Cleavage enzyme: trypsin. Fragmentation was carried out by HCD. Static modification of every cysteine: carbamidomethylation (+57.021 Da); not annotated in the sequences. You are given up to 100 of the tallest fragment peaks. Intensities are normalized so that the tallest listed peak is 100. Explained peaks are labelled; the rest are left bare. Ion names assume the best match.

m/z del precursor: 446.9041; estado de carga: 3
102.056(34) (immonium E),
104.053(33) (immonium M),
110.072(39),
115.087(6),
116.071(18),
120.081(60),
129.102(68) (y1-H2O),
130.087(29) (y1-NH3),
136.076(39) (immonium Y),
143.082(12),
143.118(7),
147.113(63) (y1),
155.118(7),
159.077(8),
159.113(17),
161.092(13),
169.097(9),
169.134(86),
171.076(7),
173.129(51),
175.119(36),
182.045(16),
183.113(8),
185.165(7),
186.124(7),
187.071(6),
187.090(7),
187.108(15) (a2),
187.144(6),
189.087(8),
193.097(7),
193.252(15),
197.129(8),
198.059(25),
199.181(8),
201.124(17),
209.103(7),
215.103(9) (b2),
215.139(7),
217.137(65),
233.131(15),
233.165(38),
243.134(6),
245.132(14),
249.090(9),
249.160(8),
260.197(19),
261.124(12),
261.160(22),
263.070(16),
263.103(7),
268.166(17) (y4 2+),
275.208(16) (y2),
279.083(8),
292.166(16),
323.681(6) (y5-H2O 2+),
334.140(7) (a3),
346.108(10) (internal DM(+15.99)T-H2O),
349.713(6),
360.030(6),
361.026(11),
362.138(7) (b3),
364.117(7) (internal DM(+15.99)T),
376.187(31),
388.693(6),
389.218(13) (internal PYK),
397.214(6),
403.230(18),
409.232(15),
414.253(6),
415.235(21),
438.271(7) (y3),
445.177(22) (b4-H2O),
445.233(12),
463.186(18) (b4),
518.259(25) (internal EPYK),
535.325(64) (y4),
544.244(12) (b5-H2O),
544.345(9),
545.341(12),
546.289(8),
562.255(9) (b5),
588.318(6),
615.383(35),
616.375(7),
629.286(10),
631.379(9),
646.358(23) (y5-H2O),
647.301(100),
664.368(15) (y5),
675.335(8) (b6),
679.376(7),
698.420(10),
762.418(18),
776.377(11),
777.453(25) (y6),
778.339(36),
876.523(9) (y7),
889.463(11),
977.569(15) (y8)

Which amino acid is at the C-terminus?
Lysine [K].

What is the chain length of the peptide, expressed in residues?
Its length is 11 residues.

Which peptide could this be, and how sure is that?
VDM(+15.99)TVIEPYKK, 0.99

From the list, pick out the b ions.
b2, b3, b4, b5 and b6.

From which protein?
Bcl-2/adenovirus E1B 19 kDa-interacting protein 2-like protein (BNIPL, Q7Z465), residues 190 to 200.

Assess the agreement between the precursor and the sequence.
The error is +0.3 ppm relative to the theoretical m/z of 446.9040.